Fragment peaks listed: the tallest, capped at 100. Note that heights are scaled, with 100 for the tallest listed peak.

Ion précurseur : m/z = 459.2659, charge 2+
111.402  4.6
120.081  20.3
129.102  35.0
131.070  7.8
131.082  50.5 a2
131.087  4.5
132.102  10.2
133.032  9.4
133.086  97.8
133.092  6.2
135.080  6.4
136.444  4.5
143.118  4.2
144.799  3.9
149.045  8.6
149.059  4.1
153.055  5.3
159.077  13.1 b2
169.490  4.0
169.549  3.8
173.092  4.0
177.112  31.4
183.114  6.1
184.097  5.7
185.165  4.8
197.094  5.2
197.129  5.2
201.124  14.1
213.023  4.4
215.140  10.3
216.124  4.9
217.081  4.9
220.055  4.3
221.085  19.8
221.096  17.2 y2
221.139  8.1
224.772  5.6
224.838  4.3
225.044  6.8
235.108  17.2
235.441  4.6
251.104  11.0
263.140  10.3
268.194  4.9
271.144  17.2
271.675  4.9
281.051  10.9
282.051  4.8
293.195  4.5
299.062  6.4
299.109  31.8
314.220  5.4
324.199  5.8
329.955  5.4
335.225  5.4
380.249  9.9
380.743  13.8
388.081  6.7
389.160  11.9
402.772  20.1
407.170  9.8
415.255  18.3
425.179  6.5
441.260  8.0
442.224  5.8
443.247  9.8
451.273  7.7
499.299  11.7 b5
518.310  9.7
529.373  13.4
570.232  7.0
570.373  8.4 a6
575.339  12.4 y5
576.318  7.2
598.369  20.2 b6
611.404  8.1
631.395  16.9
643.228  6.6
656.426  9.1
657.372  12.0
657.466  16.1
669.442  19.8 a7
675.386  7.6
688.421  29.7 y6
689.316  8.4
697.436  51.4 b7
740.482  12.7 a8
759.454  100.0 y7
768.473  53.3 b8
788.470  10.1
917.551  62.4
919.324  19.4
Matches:
  SAALRVVAM (confidence 0.99)
Formula: C39H72N12O11S
Calculated mass: 916.5164 Da
Share of listed intensity explained: 31%
Bond coverage: 7 of 8
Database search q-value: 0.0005
Taxon: Homo sapiens

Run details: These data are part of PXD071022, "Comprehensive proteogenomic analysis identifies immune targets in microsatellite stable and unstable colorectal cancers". The sample was obtained from Homo sapiens. The peptides were measured without protease digestion. Acquisition was done on Orbitrap Ascend.